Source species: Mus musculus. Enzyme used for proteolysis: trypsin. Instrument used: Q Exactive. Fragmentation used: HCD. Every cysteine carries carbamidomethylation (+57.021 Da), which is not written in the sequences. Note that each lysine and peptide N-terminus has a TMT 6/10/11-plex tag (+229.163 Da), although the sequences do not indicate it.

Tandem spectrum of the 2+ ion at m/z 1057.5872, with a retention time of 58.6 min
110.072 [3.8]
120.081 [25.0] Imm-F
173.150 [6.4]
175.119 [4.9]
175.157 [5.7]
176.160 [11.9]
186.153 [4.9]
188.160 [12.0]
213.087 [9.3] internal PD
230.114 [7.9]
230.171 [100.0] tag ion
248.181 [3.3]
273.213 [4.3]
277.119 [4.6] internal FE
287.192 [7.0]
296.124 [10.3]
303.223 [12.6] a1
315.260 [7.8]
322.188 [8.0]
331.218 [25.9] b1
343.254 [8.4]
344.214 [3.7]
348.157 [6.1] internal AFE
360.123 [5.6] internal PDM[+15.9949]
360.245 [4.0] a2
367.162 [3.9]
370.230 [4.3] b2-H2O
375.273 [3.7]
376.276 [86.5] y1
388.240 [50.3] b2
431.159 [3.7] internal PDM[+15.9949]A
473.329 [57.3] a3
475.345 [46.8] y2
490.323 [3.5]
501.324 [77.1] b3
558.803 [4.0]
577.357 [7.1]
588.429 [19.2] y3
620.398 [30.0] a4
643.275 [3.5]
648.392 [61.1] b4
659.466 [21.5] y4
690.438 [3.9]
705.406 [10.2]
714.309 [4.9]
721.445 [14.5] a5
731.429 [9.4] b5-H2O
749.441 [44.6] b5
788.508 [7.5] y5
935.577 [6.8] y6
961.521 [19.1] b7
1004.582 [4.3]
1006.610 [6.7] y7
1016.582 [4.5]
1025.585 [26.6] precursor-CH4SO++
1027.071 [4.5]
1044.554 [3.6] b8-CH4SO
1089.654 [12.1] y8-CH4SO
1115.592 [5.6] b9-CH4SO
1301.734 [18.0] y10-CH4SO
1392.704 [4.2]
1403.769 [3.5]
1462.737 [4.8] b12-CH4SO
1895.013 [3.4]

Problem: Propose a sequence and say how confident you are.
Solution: TGLFTPDM[+15.9949]AFEAIVK (99%)

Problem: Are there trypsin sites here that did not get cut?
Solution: Missed sites: 0.